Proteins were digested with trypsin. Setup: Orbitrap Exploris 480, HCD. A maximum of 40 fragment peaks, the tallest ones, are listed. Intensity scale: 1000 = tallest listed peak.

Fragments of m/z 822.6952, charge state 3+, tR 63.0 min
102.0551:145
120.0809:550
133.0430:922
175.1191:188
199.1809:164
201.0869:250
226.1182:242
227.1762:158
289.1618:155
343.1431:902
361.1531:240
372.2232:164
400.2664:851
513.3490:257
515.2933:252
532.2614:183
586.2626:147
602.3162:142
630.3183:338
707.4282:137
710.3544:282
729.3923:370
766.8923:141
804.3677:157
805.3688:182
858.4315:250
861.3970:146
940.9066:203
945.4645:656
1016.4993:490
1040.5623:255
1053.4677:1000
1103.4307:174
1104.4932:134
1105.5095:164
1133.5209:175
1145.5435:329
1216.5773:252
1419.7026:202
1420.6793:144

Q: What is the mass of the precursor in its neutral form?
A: By the relation M = (m/z − 1.00728) × 3, M is 2465.064 Da.

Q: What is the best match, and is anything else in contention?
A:
#1 LSC[Carbamidomethyl]PQC[Carbamidomethyl]GNEGFAEASEVDDPKR (very strong)

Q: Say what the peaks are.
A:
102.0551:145 Imm-E
120.0809:550 Imm-F
133.0430:922 Imm-C(cam)
175.1191:188 y1
199.1809:164 ?
201.0869:250 int. AE
226.1182:242 int. PQ
227.1762:158 ?
289.1618:155 ?
343.1431:902 b3-H2O
361.1531:240 b3
372.2232:164 ?
400.2664:851 y3
513.3490:257 ?
515.2933:252 y4
532.2614:183 ?
586.2626:147 b5
602.3162:142 ?
630.3183:338 y5
707.4282:137 ?
710.3544:282 ?
729.3923:370 y6
766.8923:141 ?
804.3677:157 ?
805.3688:182 ?
858.4315:250 y7
861.3970:146 ?
940.9066:203 y17++
945.4645:656 y8
1016.4993:490 y9
1040.5623:255 ?
1053.4677:1000 y19++
1103.4307:174 b10
1104.4932:134 ?
1105.5095:164 ?
1133.5209:175 ?
1145.5435:329 y10
1216.5773:252 y11
1419.7026:202 ?
1420.6793:144 y13
Another precursor seems to contribute: ILTDYGFEGHPLRK, 2+, precursor 823.44. Ions: b2 227.1762, y4 513.3490, y6 707.4282, y9 1040.5623, b10 1133.5209, y12 1419.7026